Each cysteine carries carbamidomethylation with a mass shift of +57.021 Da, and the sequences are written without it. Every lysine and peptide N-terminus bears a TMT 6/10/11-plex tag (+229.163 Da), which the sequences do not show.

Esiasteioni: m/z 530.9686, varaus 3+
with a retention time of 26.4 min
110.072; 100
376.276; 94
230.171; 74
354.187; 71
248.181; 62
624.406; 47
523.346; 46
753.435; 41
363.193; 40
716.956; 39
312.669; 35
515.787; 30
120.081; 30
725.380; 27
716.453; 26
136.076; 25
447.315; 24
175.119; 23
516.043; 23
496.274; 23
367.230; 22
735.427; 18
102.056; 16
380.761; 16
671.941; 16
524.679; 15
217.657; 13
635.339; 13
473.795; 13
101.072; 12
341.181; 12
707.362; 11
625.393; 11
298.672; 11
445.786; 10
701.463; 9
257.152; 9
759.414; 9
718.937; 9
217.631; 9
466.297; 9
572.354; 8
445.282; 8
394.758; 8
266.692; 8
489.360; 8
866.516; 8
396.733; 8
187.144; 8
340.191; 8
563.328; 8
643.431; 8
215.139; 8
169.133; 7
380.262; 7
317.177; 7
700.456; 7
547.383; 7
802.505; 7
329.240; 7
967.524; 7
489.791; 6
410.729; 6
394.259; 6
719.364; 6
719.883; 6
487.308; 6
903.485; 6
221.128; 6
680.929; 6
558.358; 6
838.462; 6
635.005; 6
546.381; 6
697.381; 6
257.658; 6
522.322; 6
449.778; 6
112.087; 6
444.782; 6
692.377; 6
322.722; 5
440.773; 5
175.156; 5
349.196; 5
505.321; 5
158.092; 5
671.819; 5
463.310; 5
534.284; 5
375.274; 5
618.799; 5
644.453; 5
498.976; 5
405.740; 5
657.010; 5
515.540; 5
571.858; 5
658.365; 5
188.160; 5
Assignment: HEQTLETFK (confidence 0.99)
PTMs: only the fixed ones
Elemental formula: C66[13C]8H117N15[15N]2O21
Bonds covered: 7 of 8
Source protein: FYVE, RhoGEF and PH domain-containing protein 1 (Fgd1, A0A8I5ZMG2)
Location: 692-700
Protein's organism: Rattus norvegicus
Observed mass: 1589.884 Da
Identified fragments:
imm H: 110.07
y1: 376.28
tag ion: 230.17
b4-H2O²⁺: 354.19
y2: 523.35
y4: 753.44
b4²⁺: 363.19
b3²⁺: 312.67
imm F: 120.08
b4: 725.38
b2: 496.27
b1: 367.23
y4-H2O: 735.43
imm E: 102.06
imm Q: 101.07
b4-H2O: 707.36
y5: 866.52
b5-H2O²⁺: 410.73
b5: 838.46
a4: 697.38

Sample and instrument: Organism: Rattus norvegicus. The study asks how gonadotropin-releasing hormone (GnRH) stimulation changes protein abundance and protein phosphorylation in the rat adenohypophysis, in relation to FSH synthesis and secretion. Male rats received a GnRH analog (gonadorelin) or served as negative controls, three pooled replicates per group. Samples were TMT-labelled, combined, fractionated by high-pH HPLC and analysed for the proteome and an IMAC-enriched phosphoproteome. The sample: material: adenohypophysis; multiplexed conditions: negative control and GnRH (gonadorelin) treated. For digestion, trypsin was used. Fragment spectra were generated by HCD and measured on Q Exactive HF.